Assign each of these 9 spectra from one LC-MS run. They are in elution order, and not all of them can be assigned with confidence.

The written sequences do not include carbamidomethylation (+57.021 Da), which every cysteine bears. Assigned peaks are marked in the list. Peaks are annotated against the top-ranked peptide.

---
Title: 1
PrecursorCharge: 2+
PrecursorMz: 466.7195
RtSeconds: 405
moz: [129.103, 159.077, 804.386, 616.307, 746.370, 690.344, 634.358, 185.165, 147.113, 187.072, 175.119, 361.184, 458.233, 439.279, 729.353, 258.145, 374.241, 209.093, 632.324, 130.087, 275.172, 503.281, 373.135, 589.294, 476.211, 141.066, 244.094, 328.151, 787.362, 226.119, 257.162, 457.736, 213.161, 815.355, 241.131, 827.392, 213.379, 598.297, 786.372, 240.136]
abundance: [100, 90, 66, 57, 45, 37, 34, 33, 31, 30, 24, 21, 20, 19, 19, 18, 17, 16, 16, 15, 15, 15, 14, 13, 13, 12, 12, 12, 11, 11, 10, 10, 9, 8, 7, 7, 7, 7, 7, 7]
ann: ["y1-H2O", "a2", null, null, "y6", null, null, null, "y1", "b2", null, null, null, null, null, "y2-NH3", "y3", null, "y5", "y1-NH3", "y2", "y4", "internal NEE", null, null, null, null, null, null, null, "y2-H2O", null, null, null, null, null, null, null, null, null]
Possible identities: {"DANEEVQK": 0.99}
Precursor mass error: -0.3 ppm
Bond coverage: 6 of 7
Residues whose order the peaks leave open: D1-A2

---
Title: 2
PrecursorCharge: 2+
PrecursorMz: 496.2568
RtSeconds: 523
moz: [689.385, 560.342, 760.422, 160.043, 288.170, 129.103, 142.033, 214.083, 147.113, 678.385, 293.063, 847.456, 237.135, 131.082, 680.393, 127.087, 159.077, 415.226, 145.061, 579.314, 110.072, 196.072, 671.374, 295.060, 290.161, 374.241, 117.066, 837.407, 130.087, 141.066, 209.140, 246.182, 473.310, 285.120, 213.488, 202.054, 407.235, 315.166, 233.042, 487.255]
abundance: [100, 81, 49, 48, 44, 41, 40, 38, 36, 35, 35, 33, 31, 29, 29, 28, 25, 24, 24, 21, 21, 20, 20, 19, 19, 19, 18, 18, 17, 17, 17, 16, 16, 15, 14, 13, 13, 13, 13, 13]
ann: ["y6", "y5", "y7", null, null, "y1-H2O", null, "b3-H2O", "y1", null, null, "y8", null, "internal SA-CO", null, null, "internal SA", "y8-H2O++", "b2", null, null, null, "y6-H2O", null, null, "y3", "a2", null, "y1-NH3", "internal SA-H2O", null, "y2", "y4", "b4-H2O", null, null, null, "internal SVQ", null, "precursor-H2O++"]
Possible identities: {"GSSAESVQVK": 0.99}
Precursor mass error: +0.9 ppm
Bond coverage: 8 of 9
From protein: chymotrypsin (ctrl, Q66HW9)
Residues: 91-100
Residues whose order the peaks leave open: G1-S2

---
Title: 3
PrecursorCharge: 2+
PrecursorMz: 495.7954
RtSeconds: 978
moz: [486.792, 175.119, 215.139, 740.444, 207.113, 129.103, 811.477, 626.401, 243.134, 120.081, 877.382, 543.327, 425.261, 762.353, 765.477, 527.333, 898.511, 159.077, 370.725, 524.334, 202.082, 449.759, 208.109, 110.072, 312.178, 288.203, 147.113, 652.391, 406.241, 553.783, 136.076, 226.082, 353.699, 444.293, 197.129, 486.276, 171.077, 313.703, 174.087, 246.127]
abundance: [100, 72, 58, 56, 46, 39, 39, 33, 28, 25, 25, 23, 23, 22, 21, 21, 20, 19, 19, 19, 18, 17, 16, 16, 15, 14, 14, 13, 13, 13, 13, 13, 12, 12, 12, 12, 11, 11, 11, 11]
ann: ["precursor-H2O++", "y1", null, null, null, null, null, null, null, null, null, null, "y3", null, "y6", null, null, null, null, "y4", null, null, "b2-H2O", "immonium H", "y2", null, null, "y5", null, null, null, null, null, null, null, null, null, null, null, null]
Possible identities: {"QPLQVLHR": 0.99}
Precursor mass error: -0.8 ppm
Bond coverage: 6 of 7
From protein: Dolichyl pyrophosphate Man9GlcNAc2 alpha-1,3-glucosyltransferase isoform X1 (alg6, A0AC58JR12)
Residues: 275-282
Residues whose order the peaks leave open: Q1-P2

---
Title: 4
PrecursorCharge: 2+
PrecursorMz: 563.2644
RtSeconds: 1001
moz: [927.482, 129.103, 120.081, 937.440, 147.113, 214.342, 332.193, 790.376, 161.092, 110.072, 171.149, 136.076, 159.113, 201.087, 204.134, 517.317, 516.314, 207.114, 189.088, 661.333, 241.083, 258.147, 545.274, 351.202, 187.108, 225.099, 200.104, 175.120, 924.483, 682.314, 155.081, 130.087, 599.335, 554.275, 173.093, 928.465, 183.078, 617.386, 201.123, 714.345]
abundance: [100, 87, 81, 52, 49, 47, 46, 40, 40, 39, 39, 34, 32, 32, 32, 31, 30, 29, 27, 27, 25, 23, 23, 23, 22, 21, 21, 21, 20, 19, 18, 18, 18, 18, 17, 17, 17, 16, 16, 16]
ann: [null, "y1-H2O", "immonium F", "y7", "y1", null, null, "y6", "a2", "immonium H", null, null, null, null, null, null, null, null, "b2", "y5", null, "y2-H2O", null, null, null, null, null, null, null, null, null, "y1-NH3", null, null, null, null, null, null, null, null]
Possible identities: {"TSFETFHEK": 0.99}
Precursor mass error: +0.4 ppm
Bond coverage: 4 of 8
From protein: Alpha-1,4 glucan phosphorylase (pygb, A4IG19)
Residues: 325-333
Residues whose order the peaks leave open: T1-S2, T5-E8

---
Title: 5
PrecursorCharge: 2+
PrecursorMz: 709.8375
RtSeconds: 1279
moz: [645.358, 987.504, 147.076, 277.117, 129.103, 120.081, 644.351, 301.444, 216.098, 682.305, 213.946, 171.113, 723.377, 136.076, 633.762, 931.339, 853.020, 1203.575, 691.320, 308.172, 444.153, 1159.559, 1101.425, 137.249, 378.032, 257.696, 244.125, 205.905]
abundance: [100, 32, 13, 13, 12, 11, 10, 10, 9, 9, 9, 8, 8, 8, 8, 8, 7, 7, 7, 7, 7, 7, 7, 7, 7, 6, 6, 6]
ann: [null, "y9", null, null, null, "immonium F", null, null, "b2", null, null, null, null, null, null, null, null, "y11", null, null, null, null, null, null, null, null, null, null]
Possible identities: {"SQSEPFSNNPGVR": 0.60}

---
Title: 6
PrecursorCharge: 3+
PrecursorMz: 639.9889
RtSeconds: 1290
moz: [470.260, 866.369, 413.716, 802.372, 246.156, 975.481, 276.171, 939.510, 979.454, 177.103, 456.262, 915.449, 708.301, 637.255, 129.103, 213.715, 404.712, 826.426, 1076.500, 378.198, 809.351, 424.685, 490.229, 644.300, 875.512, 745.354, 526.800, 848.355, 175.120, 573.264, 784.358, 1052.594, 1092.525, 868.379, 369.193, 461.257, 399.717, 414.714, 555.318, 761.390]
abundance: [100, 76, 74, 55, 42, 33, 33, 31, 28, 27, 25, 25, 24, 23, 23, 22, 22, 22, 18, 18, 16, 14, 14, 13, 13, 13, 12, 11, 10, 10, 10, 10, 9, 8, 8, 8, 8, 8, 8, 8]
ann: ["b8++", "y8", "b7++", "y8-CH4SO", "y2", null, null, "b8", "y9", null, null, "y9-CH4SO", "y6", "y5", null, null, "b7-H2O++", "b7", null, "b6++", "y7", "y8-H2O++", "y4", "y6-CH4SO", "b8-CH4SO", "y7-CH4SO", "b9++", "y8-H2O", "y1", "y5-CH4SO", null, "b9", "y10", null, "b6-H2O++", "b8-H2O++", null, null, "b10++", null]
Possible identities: {"KLM[Oxidation]HQTALLGTAM[Oxidation]EDAR": 0.99}
Precursor mass error: +0.0 ppm
Bond coverage: 10 of 16
From protein: thioredoxin-disulfide reductase (NADPH) (txnrd3, A0A8M1PCD1)
Residues: 171-187
Residues whose order the peaks leave open: K1-T6, E14-D15

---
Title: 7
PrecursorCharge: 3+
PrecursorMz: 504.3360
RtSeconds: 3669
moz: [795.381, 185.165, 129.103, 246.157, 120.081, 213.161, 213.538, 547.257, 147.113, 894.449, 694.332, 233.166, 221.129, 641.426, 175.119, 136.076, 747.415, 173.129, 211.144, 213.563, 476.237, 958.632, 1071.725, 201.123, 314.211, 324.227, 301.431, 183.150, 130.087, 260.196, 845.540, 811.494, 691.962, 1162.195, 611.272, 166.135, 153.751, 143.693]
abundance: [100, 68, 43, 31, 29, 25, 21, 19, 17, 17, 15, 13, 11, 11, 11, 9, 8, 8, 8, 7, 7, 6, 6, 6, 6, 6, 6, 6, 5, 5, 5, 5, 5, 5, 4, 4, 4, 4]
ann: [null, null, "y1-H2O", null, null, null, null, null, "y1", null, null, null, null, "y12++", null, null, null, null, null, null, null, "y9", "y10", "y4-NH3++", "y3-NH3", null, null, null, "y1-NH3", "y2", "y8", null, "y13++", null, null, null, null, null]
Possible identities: {"KTPLLLSIKVSAIK": 0.90}
Precursor mass error: +0.2 ppm
Bond coverage: 7 of 13
From protein: chitinase (chia.1, Q7ZVF1)
Residues: 176-189
Residues whose order the peaks leave open: P3-L4, S7-A12

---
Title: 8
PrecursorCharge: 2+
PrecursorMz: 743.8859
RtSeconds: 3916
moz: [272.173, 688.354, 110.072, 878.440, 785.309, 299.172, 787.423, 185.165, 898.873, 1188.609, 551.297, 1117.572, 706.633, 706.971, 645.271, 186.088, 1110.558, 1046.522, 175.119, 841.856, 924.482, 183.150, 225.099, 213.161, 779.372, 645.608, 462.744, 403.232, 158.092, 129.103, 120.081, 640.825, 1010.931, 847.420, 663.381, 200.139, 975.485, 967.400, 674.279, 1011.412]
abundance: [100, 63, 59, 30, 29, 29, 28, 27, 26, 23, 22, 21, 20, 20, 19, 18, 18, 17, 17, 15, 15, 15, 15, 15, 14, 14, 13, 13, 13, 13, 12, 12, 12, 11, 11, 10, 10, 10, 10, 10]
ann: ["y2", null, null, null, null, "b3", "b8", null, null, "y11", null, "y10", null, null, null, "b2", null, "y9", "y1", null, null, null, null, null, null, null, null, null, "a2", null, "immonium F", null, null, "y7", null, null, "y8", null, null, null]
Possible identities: {"NALAAAQFLEADPR": 0.99}
Precursor mass error: -0.2 ppm
Bond coverage: 9 of 13
From protein: Cystathionine gamma-lyase (cth, F1QPF7)
Residues: 275-288
Residues whose order the peaks leave open: N1-A2, L9-D12

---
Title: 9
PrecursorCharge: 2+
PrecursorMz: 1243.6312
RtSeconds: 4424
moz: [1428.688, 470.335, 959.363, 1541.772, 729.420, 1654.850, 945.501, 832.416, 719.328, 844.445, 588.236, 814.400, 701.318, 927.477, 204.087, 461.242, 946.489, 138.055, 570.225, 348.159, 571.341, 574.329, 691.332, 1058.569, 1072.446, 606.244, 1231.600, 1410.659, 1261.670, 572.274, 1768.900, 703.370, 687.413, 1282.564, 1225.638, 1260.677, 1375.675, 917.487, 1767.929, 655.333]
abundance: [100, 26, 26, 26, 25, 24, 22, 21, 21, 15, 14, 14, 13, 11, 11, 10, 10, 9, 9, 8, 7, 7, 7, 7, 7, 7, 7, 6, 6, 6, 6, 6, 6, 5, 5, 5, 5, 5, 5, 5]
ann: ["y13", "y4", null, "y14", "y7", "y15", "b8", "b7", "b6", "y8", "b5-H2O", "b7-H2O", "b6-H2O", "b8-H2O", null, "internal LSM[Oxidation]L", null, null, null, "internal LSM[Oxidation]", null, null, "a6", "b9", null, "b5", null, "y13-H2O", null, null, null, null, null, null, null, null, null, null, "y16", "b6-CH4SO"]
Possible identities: {"EELSM[Oxidation]LILLPEETQDGSDPLLK": 0.90}
Precursor mass error: -1.2 ppm
Bond coverage: 8 of 21
From protein: Leukocyte elastase inhibitor isoform X1 (serpinb1, A0AC58I2K6)
Residues: 224-245
Residues whose order the peaks leave open: E1-M5, P10-Q14, G16-D18, P19-K22

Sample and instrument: Sample organism: Danio rerio. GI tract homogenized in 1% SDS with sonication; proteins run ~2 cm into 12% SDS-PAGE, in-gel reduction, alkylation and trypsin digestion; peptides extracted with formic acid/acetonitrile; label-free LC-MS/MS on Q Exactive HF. Conditions of this sample: material: gastrointestinal tract. Digestion protease: trypsin. Tandem mass spectra were obtained on Q Exactive HF by means of HCD fragmentation.